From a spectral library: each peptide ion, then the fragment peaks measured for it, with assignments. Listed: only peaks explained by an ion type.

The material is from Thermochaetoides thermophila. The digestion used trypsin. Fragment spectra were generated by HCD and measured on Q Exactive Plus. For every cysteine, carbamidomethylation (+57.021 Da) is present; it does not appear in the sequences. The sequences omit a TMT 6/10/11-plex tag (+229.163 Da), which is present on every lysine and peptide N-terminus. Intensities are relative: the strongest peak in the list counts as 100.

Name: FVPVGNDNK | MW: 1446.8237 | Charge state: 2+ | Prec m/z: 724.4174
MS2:
230.169 43 [intact tag]
349.243 15 [a1]
376.275 7 [y1]
377.237 62 [b1]
448.311 20 [a2]
476.306 61 [b2]
483.218 3 [int PVGND]
486.768 6 [y7 2+]
490.317 30 [y2]
573.360 3 [b3]
605.346 5 [y3]
644.429 2 [a4]
672.428 6 [b4]
715.906 8 [p-NH3 2+]
719.389 5 [y4]
776.409 20 [y5]
843.493 2 [b6]
875.476 6 [y6]
954.520 5 [y7-H2O]
955.508 8 [y7-NH3]
958.518 12 [b7]
972.529 100 [y7]
1071.598 16 [y8]
END
Chance of being right: 99%